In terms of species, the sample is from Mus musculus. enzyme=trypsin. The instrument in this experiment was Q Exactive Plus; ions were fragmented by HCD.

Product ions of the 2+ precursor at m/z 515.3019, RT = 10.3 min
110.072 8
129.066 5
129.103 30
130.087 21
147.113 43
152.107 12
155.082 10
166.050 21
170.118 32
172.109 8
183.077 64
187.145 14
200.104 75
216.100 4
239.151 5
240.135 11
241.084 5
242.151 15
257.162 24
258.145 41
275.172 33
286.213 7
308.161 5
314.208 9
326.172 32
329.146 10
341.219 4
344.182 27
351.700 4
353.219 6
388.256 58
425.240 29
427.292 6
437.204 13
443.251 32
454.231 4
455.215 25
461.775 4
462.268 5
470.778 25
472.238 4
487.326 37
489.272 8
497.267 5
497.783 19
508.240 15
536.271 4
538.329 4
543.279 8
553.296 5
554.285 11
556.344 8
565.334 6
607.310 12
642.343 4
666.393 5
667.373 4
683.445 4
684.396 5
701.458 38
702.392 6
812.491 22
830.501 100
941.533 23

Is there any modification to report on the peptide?
Yes, it is modified: hydroxyisobutyrylation on K4.

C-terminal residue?
Lysine (K).

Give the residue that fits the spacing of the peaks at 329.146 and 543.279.
Observed difference: 214.133. Matching residue: lysine (K) with hydroxyisobutyrylation. Residue mass: 214.132.

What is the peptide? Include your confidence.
{"AQEK(+86.04)VLQK": "90%"}

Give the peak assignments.
129.103 is y1-H2O, 130.087 is y1-NH3, 147.113 is y1, 172.109 is a2, 183.077 is b2-NH3, 200.104 is b2, 242.151 is LQ internal, 257.162 is y2-H2O, 258.145 is y2-NH3, 275.172 is y2, 286.213 is K(+86.04)V-CO internal, 314.208 is K(+86.04)V internal, 326.172 is EK(+86.04)-H2O internal, 329.146 is b3, 341.219 is VLQ internal, 344.182 is EK(+86.04) internal, 388.256 is y3, 425.240 is EK(+86.04)V-H2O internal, 427.292 is K(+86.04)VL internal, 443.251 is EK(+86.04)V internal, 454.231 is QEK(+86.04)-H2O internal, 470.778 is y7-H2O 2+, 472.238 is QEK(+86.04) internal, 487.326 is y4, 543.279 is b4, 642.343 is b5, 701.458 is y5, 812.491 is y6-H2O, 830.501 is y6, 941.533 is y7-NH3